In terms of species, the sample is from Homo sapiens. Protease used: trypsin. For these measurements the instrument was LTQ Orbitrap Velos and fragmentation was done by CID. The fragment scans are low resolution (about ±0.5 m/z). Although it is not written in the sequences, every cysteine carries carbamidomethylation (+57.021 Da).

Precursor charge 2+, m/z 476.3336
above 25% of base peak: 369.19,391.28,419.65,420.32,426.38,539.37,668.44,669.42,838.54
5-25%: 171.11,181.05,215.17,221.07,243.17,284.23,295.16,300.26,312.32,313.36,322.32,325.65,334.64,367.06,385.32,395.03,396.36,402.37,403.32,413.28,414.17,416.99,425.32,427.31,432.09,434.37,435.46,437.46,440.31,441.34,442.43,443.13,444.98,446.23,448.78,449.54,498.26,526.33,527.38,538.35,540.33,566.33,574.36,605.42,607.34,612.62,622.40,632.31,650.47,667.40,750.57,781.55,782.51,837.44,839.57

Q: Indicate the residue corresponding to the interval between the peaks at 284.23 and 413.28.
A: The gap comes to 129.05. The residue that fits is glutamate (E), residue mass 129.04.

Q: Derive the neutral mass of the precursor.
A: With 1.00728 as the proton mass, (m/z − 1.00728) × 2 = 950.653 Da.

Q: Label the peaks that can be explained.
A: 181.05 = y1 +R[Label:13C(6)]; 313.36 = y2 +K[Label:2H(4)]; 426.38 = y3 +I; 539.37 = y4 +I; 668.44 = y5 +E; 781.55 = y6 +I; 391.28 = y6++; 838.54 = y7 +G; 419.65 = y7++; 171.11 = b2 +IG; 284.23 = b3 +I; 413.28 = b4 +E; 526.33 = b5 +I; 295.16 = y2-H2O; 650.47 = y5-H2O; 385.32 = a4; 427.31 = y3 13C; 540.33 = y4 13C; 669.42 = y5 13C; 782.51 = y6 13C; 839.57 = y7 13C

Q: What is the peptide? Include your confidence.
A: {"IGIEIIK[Label:2H(4)]R[Label:13C(6)]": 0.99}

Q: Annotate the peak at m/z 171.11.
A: The ion b2 gives the peak at m/z 171.11; it corresponds to the first 2 residues (IG), charge 1+.